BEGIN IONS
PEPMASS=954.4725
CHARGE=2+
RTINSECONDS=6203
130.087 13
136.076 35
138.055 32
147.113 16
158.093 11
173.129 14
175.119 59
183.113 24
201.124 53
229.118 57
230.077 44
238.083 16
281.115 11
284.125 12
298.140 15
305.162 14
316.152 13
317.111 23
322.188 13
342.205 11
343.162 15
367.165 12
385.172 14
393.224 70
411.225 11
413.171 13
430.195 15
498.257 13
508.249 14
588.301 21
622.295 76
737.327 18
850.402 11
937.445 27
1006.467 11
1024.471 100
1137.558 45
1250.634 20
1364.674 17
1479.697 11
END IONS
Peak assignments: 1024.471 (y9), 622.295 (y5), 393.224 (y3), 175.119 (y1), 229.118 (b2), 201.124 (a2), 1137.558 (y10), 230.077 (N(deam)N internal), 937.445 (y8), 317.111 (SN(deam)N internal), 1250.634 (y11), 737.327 (y6), 1364.674 (y12), 298.140 (DLS-H2O internal), 343.162 (N(deam)NL internal), 430.195 (LSN(deam)N internal), 305.162 (y2-NH3), 508.249 (y4), 316.152 (DLS internal), 322.188 (y2), 850.402 (y7), 158.093 (y1-NH3), 1006.467 (y9-H2O), 1479.697 (y13), 342.205 (b3), 411.225 (b4-H2O)
Putative IDs:
  IDLSN(deam)NLISSIDNDAFR [fairly confident]
Formula: C81H130N22O31; Calculated monoisotopic mass: 1906.9272 Da

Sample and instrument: The sample material stems from Homo sapiens. Experimental condition: material: aqueous humor; method: label-free shotgun LC-MS/MS, Q Exactive. The proteins were cleaved with trypsin. Fragmented by HCD.